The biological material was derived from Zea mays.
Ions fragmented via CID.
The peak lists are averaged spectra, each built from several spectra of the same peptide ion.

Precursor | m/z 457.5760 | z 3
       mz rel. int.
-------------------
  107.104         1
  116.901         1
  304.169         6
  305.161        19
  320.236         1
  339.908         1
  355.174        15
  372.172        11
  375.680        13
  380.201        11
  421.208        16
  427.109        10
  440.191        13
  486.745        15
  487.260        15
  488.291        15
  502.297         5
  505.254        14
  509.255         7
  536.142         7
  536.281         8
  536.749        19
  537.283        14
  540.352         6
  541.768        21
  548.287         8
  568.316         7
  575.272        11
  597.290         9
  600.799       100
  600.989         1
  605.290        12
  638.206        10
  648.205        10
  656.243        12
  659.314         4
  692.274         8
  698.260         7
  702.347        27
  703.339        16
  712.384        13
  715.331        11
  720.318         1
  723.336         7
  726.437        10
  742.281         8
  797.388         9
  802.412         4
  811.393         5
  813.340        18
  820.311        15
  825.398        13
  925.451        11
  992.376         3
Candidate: GLEVNRPGSGTAGR (probable)
Modifications: none
Calculated monoisotopic mass: 1369.7062 Da
Share of listed intensity explained: 31%
Backbone bonds with an ion: 5 of 13
Order not shown by the fragments: G1-L2, N5-R6, G8-R14
Ion assignments:
y9-NH3++: 421.208
y10++: 486.745
y11++: 536.281
y12++: 600.799
y7: 605.290
y8: 702.347
y8 M+1: 703.339